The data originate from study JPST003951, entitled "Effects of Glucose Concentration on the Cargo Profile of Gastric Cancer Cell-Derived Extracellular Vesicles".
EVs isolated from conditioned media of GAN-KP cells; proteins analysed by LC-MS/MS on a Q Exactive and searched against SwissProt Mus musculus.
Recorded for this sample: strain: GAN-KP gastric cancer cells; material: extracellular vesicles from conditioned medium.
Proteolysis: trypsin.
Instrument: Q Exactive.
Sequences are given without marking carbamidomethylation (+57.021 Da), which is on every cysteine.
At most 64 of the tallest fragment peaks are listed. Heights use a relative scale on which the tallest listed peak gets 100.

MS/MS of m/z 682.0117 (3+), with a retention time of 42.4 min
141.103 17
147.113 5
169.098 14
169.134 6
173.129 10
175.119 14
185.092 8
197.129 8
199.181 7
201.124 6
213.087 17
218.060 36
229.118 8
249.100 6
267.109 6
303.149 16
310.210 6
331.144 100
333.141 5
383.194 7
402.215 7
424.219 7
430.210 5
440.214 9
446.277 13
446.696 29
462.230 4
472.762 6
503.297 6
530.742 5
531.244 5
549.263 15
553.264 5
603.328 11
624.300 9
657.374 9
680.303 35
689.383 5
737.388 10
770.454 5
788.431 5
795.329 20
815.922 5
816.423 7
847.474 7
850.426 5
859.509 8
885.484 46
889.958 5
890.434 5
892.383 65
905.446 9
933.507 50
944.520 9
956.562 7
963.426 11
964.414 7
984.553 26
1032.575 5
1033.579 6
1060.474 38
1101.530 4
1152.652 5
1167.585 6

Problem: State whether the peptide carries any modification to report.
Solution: No, nothing to report.

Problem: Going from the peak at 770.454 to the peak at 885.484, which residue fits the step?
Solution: The residue matching the gap of 115.030 is aspartate (D), residue mass 115.027.

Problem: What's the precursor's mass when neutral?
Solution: 2043.013 Da, where the mass equals 3 times (m/z − 1.00728).

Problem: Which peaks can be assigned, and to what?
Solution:
175.119  y1 +R
462.230  y4 +TGE
549.263  y5 +S
680.303  y6 +M
795.329  y7 +D
892.383  y8 +P
446.696  y8^2+
963.426  y9 +A
1060.474  y10 +P
530.742  y10^2+
446.277  b4
503.297  b5 +G
657.374  b7 +PG
770.454  b8 +I
885.484  b9 +D
984.553  b10 +V
1152.652  b12 +PA
169.098  b2-NH3
956.562  a10
169.134  VP-CO internal
185.092  PD-CO internal
197.129  VP internal
201.124  ID-CO internal
213.087  PD internal
229.118  ID internal
383.194  PGID internal
531.244  y10^2+ isotope

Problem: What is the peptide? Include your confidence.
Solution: KGFIGPGIDVPAPDMSTGER
Estimated probability: 99%